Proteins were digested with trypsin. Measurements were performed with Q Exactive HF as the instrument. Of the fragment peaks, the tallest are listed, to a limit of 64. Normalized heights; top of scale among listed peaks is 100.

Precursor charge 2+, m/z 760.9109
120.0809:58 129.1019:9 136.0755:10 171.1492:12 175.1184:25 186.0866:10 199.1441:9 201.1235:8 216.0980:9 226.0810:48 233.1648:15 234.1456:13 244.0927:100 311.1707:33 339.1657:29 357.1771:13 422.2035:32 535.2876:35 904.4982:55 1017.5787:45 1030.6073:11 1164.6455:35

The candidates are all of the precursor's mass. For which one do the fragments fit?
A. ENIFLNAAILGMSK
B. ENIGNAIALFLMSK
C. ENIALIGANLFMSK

ENIFLNAAILGMSK (A). Matched b and y fragment ions: 8 for A, 4 for B and 4 for C.

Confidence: 99%
Peak annotations: 234.15: y2+, 422.20: y4+, 535.29: y5+, 904.50: y9+, 1017.58: y10+, 1164.65: y11+, 244.09: b2+, 357.18: b3+, 129.10: y1-H2O+, 226.08: b2-H2O+, 339.17: b3-H2O+, 216.10: a2+, 186.09: int(NA), 120.08: immonium F